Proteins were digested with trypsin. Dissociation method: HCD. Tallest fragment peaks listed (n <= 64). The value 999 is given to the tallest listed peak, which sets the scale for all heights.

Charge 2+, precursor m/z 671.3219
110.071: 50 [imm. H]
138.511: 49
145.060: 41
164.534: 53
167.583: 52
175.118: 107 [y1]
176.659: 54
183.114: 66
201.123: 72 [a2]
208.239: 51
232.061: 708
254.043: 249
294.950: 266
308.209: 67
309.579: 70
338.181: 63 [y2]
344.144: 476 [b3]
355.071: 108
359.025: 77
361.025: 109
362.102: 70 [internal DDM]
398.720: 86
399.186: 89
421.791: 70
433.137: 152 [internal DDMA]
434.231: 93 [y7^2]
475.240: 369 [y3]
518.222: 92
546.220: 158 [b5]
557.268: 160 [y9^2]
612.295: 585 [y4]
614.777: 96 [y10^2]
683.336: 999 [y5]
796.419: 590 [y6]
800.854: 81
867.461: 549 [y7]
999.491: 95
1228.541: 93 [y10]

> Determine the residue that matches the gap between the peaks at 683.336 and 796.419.
The step is 113.083; leucine or isoleucine (L/I) has residue mass 113.084 and matches it.

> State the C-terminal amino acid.
Arginine [R].

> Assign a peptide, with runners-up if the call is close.
1. LDDMAIAHHYR 99%